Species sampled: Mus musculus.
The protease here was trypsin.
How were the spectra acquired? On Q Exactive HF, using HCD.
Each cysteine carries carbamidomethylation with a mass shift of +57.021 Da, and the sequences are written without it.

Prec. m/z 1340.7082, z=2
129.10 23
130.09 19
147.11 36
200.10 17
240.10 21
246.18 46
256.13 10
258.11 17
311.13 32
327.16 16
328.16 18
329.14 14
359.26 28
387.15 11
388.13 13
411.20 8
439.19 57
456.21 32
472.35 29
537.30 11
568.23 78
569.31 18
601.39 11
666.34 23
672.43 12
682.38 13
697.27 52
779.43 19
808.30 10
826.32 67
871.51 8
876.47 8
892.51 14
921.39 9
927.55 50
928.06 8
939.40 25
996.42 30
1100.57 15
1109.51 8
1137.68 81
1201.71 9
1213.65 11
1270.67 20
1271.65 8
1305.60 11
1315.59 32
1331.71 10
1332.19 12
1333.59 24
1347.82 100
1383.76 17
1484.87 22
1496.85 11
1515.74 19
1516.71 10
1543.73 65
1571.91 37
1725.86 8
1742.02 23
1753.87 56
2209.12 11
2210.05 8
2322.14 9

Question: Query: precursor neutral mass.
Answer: Multiplying (m/z − 1.00728) by 2 gives a neutral mass of 2679.402 Da.

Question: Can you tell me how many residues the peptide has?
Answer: A total of 25 residues.

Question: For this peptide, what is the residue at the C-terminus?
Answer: K (lysine).

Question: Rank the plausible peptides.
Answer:
1) (pyro)-QQAQEEELGISHPIPLPSAAELLVK (prob. 99%)

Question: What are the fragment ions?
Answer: y13 = 1347.82, y11 = 1137.68, b5 = 568.23, b7 = 826.32, b14 = 1543.73, b4 = 439.19, b16 = 1753.87, b6 = 697.27, y9 = 927.55, y2 = 246.18, y15 = 1571.91, y1 = 147.11, b12-H2O = 1315.59, internal PSAAE = 456.21, b3 = 311.13, b9 = 996.42, y4 = 472.35, y3 = 359.26, b8 = 939.40, b12 = 1333.59, y17 = 1742.02, y1-H2O = 129.10, y14 = 1484.87, b2 = 240.10, a14 = 1515.74, y1-NH3 = 130.09, internal QAQ = 328.16, internal QE = 258.11, internal QA = 200.10, internal PSAA = 327.16, internal AQE = 329.14, internal EEE = 388.13, precursor-NH3(2+) = 1332.19, y6 = 672.43, y5 = 601.39, a12 = 1305.60, internal PLPSAA = 537.30, b7-H2O = 808.30, precursor-H2O(2+) = 1331.71, internal PSA = 256.13, b22 = 2322.14, b8-H2O = 921.39, y17(2+) = 871.51, a4 = 411.20, b10 = 1109.51, a16 = 1725.86, y18(2+) = 928.06

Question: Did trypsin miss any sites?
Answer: Count: 0.

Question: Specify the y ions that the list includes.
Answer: y1, y2, y3, y4, y5, y6, y9, y11, y13, y14, y15, y17 and y18.